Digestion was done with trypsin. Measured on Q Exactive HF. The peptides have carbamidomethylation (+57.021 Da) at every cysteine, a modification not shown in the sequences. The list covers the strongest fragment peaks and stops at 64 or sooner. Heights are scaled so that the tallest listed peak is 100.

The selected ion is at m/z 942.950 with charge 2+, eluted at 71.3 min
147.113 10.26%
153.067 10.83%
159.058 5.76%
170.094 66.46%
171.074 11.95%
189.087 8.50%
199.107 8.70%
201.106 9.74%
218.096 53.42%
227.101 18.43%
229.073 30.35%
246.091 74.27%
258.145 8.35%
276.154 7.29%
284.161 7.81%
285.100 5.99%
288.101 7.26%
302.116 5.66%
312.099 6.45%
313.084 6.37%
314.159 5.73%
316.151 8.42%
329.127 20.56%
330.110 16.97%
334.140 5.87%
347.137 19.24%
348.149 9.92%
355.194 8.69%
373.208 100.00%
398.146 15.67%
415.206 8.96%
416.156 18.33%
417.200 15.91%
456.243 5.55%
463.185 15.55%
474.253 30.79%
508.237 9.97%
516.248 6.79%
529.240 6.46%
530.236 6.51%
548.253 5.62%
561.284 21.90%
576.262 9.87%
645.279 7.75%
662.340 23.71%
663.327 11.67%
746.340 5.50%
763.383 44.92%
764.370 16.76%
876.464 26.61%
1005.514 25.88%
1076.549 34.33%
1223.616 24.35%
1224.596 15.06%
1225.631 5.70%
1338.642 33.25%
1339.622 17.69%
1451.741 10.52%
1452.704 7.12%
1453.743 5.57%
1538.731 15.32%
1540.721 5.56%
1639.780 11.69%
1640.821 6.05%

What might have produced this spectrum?
- NMTSLDFAEITTSTPEK, 99%

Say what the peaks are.
- 147.113: y1
- 276.154: y2
- 373.208: y3
- 474.253: y4
- 561.284: y5
- 662.340: y6
- 763.383: y7
- 876.464: y8
- 1005.514: y9
- 1076.549: y10
- 1223.616: y11
- 1338.642: y12
- 1451.741: y13
- 1538.731: y14
- 1639.780: y15
- 246.091: b2
- 347.137: b3
- 258.145: y2-H2O
- 355.194: y3-H2O
- 456.243: y4-H2O
- 329.127: b3-H2O
- 330.110: b3-NH3
- 416.156: b4-H2O
- 529.240: b5-H2O
- 530.236: b5-NH3
- 218.096: a2
- 189.087: internal-TS
- 199.107: internal-TP
- 227.101: internal-PE
- 316.151: internal-SLD
- 334.140: internal-DFA
- 417.200: internal-TSLD
- 463.185: internal-DFAE

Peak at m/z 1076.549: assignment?
The annotation at m/z 1076.549 is y10, which stands for the last 10 residues (AEITTSTPEK), charge 1+.

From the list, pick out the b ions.
b2 and b3.

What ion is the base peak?
The ion at m/z 373.208 is y3, corresponding to the last 3 residues (PEK), charge 1+.